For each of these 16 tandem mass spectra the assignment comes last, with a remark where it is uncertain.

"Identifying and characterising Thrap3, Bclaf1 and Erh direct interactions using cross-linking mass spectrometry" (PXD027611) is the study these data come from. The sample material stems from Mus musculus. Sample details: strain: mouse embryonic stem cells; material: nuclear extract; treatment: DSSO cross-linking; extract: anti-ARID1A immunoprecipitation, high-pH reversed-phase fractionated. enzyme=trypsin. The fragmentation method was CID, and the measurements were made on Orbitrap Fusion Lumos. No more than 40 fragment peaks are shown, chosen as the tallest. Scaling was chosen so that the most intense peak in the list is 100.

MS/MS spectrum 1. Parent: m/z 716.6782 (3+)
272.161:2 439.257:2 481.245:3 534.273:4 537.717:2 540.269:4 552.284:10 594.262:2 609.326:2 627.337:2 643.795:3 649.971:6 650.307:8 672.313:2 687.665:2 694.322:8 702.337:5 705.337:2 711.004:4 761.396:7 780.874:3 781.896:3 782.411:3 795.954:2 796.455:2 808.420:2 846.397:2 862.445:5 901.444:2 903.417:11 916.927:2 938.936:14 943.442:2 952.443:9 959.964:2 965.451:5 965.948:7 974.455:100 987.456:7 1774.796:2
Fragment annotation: b3 272.16, y17+++ 649.97, y17+++ M+1 650.31, y18+++ 687.67, parent-NH3+++ 711.00, y6 761.40, y13++ 780.87, y14++ 846.40, y7 862.45, y15++ 903.42, y16++ 938.94, y17-H2O++ 965.45, y17-NH3++ 965.95, y17++ 974.46
ID: SIAANMTFAEIVTPFNIDR + a calcium ion in place of two protons (+37.947 Da) (site open) [about even, 40%]; or none of these [about even, 60%]

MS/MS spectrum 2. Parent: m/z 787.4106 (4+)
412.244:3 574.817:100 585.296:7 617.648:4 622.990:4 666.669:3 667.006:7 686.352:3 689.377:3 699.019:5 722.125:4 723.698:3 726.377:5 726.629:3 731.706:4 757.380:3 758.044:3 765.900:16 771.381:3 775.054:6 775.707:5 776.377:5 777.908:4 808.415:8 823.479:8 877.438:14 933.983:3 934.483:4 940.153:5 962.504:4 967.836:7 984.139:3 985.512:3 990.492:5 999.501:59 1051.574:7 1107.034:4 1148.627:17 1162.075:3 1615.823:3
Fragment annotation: y8++ 412.24, y11++ 574.82, y15-NH3++ 757.38, y15++ 765.90, b17++ 808.42, y8 823.48, b20++ 933.98, b20++ M+1 934.48, y30+++ 967.84, b21-H2O++ 990.49, b21++ 999.50, y10 1051.57, y11 1148.63, b24++ 1162.08, b17 1615.82
ID: MIPAVAANIHPTGSGPTPPGMPPMPGNILGPR at M+1 [about even, 60%]; or none of these [about even, 40%]

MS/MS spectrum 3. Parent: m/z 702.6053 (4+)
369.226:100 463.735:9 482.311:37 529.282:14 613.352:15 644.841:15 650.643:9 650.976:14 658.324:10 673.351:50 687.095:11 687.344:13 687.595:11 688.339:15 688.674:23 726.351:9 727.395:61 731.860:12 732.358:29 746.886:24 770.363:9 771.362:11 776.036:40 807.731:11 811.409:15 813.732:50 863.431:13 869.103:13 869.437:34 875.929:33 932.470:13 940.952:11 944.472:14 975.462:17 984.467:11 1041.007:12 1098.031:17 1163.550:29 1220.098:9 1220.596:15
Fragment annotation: y3 369.23, y4 482.31, y5 613.35, y11++ 644.84, y12++ 673.35, b7-H2O 726.35, y6 727.40, y13++ 746.89, y14++ 811.41, y15++ 875.93, y16++ 932.47, b9 944.47
ID: TTQQDVASLLEEFGPIESINMIPPR and a sodium ion in place of a proton (+21.982 Da), position not fixed by the fragments [about even, 40%]; or none of these [about even, 60%]

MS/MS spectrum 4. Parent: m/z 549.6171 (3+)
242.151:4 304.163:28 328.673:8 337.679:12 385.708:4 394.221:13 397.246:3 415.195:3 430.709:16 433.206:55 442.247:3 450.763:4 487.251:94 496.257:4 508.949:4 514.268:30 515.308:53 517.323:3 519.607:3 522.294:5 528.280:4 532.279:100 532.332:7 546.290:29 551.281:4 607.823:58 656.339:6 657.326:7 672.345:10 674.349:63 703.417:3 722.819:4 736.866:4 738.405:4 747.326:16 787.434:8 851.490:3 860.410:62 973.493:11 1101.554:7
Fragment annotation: y6-H2O++ 328.67, y6++ 337.68, y7-NH3++ 385.71, y7++ 394.22, y5-H2O 528.28, y5 546.29, y6-H2O 656.34, y6-NH3 657.33, b7 672.35, y6 674.35, y7 787.43, b9 860.41, b10 973.49, b11 1101.55
ID: SVVMASPGMIQNGLSR [less likely, 30%]; or none of these [more likely than not, 70%]

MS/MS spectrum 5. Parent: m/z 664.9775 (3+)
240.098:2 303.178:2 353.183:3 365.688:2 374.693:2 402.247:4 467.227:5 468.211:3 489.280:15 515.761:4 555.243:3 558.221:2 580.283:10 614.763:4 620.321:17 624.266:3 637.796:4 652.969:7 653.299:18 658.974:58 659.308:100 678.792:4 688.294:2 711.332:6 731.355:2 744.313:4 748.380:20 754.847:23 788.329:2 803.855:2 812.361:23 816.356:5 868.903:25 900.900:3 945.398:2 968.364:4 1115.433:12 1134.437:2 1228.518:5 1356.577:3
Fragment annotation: b2-NH3 240.10, y2 303.18, b3-NH3 353.18, y6-H2O++ 365.69, y6++ 374.69, y3 402.25, b4-H2O 467.23, b4-NH3 468.21, y4 489.28, b5-NH3 555.24, y9++ 580.28, y5 620.32, y10++ 637.80, parent-H2O+++ 658.97, parent-NH3+++ 659.31, y11++ 711.33, y6-NH3 731.36, y6 748.38, y12++ 754.85, y13-NH3++ 803.86, y13++ 812.36, b7-H2O 816.36, y14++ 868.90, b8-NH3 968.36, b9-NH3 1115.43, b10-NH3 1228.52, b11-NH3 1356.58
ID: QQLDSFDEFIQMSVQR with a sodium ion in place of a proton (+21.982 Da); the site is not settled [highly likely, 90%]

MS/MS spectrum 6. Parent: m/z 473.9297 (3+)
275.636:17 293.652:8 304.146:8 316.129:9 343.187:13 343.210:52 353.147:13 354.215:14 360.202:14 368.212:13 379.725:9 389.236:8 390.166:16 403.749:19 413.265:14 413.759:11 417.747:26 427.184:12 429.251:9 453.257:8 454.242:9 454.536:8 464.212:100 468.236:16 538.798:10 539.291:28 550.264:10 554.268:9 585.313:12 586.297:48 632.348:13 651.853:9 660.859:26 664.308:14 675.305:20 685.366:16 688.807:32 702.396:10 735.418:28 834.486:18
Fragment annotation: y5++ 293.65, y6++ 343.19, y3 343.21, b7++ 368.21, b8++ 417.75, y4-H2O 453.26, y4-NH3 454.24, b10++ 539.29, y5 586.30, y11++ 632.35, y12-H2O++ 651.85, y12++ 660.86, y6 685.37, b7 735.42, b8 834.49
ID: VGIQHSLVN(deam)QPAR [more likely than not, 65%]; or VGIQHSLVNQ(deam)PAR [less likely, 10%]; or none of these [less likely, 25%]
These differ only in where the modification sits.

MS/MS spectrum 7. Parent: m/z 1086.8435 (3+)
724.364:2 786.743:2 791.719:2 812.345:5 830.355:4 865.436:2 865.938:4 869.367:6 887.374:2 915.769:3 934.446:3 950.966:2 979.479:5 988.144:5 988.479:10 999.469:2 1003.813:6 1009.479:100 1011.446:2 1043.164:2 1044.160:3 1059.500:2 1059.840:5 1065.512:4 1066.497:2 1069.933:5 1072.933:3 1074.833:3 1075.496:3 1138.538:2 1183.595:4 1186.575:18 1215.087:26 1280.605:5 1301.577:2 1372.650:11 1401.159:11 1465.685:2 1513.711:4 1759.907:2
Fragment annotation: b8-H2O 812.35, b8 830.36, y16++ 865.44, y16++ M+1 865.94, b9-H2O 869.37, b9 887.37, y18++ 950.97, y19++ 979.48, y30+++ 1009.48, y31+++ 1043.16, parent-CH4SO+++ 1065.51, y23++ 1186.58, y24++ 1215.09, y25++ 1280.61, y27++ 1372.65, y28++ 1401.16, y30++ 1513.71
ID: MTPQGPSMGPPGYGGNPSVR(me2)PGLAQSGM(ox)DQSR [less likely, 20%]; or MTPQGPSMGPPGYGGNPSVR(me2)P(ox)GLAQSGMDQSR [less likely, 10%]; or none of these [more likely than not, 70%]
These differ only in where the modification sits.

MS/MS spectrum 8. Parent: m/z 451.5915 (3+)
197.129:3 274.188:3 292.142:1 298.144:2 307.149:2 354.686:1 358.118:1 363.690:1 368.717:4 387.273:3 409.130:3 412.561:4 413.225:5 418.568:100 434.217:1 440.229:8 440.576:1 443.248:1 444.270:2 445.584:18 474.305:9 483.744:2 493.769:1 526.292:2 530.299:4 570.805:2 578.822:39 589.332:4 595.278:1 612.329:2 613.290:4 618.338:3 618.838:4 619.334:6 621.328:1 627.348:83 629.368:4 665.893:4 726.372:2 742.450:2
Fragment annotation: b2 197.13, y2 274.19, y3 387.27, y11+++ 418.57, parent-H2O+++ 445.58, y4 474.31, y8++ 493.77, b5 530.30, y10++ 578.82, y11-H2O++ 618.34, y11-NH3++ 618.84, y11++ 627.35, b6 629.37, b7 742.45
ID: VPGLYVIDSIVR + a sodium ion in place of a proton (+21.982 Da) (site open) [highly likely, 90%]

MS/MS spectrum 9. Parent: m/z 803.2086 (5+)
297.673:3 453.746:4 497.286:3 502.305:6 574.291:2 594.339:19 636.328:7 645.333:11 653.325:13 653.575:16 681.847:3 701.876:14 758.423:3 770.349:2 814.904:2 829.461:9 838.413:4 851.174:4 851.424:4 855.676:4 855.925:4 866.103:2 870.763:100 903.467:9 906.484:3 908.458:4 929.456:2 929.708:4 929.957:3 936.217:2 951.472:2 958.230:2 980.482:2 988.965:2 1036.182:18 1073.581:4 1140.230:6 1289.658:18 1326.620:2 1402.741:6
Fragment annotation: y6++ 297.67, y9++ 453.75, y5 497.29, b5 502.31, internal PFSEL 574.29, y6 594.34, b7 758.42, b8 829.46, y24+++ 838.41, y25+++ 870.76, y9 906.48, y26+++ 908.46, y27+++ 951.47, y28+++ 980.48, b10 1073.58, b12 1289.66, b13 1402.74
ID: ALIGFQQAPFSELPPPIHVLQESGLPDADPSQPPGAPR plus a calcium ion in place of two protons (+37.947 Da), site not determined [about even, 40%]; or none of these [about even, 60%]

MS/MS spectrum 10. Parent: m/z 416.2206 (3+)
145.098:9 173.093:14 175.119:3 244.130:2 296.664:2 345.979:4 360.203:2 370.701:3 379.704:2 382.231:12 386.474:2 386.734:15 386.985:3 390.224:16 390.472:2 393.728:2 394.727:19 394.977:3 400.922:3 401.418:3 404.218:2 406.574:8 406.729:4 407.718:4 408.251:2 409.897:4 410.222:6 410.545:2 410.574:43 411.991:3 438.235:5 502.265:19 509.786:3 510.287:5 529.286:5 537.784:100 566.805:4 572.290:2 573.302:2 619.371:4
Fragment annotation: a2 145.10, b2 173.09, y1 175.12, b3 244.13, parent-NH3+++ 410.55, y9++ 438.24, y11++ 502.27, y12++ 537.78, y13++ 573.30
ID: TAAGAAGLAGGHHR [more likely than not, 65%]; or none of these [less likely, 35%]

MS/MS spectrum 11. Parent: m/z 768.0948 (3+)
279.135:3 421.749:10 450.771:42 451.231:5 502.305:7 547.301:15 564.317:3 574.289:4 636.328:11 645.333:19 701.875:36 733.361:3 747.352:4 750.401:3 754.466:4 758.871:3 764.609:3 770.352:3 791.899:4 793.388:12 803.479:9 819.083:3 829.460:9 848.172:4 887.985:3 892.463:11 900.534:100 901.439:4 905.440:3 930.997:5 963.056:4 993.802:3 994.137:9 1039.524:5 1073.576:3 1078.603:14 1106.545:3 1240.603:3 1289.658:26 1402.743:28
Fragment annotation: y8++ 450.77, b5 502.31, internal PFSEL 574.29, y7 803.48, b8 829.46, y8 900.53, b10 1073.58, b20++ 1078.60, b12 1289.66, b13 1402.74
ID: ALIGFQQAPFSELPPPIHVLQ [highly likely, 90%]

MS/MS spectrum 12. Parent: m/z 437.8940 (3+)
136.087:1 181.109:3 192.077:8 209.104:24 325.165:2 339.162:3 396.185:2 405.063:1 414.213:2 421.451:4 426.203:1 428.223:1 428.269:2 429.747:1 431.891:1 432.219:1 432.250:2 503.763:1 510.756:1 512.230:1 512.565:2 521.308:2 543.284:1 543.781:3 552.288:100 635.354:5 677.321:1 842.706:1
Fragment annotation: a2 181.11, b2 209.10, b6++ 339.16, b7++ 396.19, y10+++ 414.21, parent-H2O+++ 431.89, parent-NH3+++ 432.22, y8++ 503.76, y4 521.31, y9-H2O++ 543.28, y9++ 552.29, y5 635.35, b6 677.32
ID: AHPSFHNINFK [more likely than not, 80%]; or none of these [less likely, 20%]

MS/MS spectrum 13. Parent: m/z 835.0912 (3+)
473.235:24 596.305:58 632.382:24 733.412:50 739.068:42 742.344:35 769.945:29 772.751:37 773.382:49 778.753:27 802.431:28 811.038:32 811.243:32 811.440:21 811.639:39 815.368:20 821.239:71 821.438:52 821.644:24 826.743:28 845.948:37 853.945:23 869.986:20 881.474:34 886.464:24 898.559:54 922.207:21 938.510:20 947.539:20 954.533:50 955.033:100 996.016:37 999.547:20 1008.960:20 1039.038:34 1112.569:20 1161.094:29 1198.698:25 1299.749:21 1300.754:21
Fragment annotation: y6 733.41, b7 742.34, y13++ 802.43, y14++ 845.95, y15++ 881.47, y8 947.54, y18++ 1039.04, y19++ 1112.57, y20++ 1161.09
ID: (fo)-GPPFSDLASMQHFITLPHVQPR [less likely, 35%]; or none of these [more likely than not, 65%]

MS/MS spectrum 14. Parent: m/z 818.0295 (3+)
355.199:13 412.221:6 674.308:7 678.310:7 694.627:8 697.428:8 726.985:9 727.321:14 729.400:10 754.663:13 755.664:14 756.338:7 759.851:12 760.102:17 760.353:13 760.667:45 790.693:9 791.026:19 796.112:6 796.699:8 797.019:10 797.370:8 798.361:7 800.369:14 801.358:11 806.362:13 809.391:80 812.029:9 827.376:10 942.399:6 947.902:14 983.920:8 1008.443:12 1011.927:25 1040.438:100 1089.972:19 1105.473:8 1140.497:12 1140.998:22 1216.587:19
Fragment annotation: b4-H2O 355.20, b5-H2O 412.22, b14++ 674.31, y11++ 678.31, y20+++ 726.99, y20+++ M+1 727.32, y21+++ 760.67, parent-CH4SO+++ 796.70, parent-H2O+++ 812.03, y7 827.38, y8 942.40, y16++ 947.90, y19-CH4SO++ 1008.44, y18++ 1011.93, y19++ 1040.44, y20++ 1089.97, y9 1105.47, y21++ 1140.50, y21++ M+1 1141.00
ID: TATVGGAM(diox)MGSTHIYDM(ox)STVMSR [less likely, 20%]; or TATVGGAMM(diox)GSTHIYDMSTVM(ox)SR [less likely, 10%]; or TATVGGAM(diox)MGSTHIYDMSTVM(ox)SR [less likely, 10%]; or none of these [about even, 60%]
These differ only in where the modification sits.

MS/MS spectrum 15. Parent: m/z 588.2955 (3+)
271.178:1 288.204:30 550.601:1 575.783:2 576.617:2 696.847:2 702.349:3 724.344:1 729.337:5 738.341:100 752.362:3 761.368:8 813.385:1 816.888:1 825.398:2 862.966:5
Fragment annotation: y2-NH3 271.18, y2 288.20, y15+++ 550.60, y13++ 696.85, y14-H2O++ 752.36, y14++ 761.37, y15-NH3++ 816.89, y15++ 825.40
ID: IQELENLPGSLAGDLR with a calcium ion in place of two protons (+37.947 Da); the site is not settled [about even, 40%]; or none of these [about even, 60%]

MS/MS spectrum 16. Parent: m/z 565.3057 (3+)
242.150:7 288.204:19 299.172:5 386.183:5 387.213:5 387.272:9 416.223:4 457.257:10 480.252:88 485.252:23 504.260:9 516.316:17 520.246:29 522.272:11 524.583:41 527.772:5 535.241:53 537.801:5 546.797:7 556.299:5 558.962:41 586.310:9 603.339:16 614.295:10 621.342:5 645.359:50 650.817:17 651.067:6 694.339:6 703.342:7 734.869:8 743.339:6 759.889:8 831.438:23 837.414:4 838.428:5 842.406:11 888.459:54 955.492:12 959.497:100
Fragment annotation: nothing assigned
ID: no reliable match